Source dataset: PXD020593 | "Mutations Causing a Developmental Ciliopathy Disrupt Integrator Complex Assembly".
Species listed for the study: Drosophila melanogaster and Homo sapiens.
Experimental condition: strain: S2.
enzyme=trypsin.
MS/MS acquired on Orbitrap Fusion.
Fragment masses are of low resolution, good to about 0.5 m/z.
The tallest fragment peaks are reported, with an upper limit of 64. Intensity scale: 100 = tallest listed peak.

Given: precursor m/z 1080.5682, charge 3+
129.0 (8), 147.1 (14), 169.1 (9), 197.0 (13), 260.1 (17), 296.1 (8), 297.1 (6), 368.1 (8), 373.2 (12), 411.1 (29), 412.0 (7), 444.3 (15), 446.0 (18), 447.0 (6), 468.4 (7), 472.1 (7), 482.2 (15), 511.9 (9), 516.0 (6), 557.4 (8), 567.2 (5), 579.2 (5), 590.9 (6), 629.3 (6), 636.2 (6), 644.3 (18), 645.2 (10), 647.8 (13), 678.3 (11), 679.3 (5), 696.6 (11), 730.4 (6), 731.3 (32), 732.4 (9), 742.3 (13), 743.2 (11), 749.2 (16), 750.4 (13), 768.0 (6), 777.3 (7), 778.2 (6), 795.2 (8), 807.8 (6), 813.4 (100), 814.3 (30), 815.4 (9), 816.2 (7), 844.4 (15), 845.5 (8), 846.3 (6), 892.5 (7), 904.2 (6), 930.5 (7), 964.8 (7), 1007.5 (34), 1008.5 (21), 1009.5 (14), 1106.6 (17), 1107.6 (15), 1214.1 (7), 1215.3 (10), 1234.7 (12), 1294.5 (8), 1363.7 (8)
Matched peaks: 147.1 y1 +K; 260.1 y2 +L; 373.2 y3 +L; 444.3 y4 +A; 557.4 y5 +L; 644.3 y6 +S; 731.3 y7 +S; 844.4 y8 +I; 1007.5 y9 +Y; 1106.6 y10 +V; 1234.7 y11 +Q; 1363.7 y12 +E; 1214.1 y23²⁺; 446.0 b5; 742.3 b8 +PQA; 813.4 b9 +A; 1294.5 b14; 647.8 b14²⁺; 129.0 y1-H2O; 447.0 b5 iso1; 645.2 y6 iso1; 732.4 y7 iso1; 814.3 b9 iso1; 845.5 y8 iso1; 1008.5 y9 iso1; 1107.6 y10 iso1
Best match: LGGAM(ox)PQAAPPTDAPVVDTAEQVYISSLALLK
Estimated confidence: confident, 99%
Elemental formula: C144H235N35O47S; Error: +1.0 ppm; Explained intensity: 59%; Backbone bonds with an ion: 16 of 31; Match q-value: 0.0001; Species: Drosophila melanogaster; Precursor neutral mass: 3238.683 Da; Order not shown by the fragments: L1-M5, P6-A8, P10-A14, P15-A20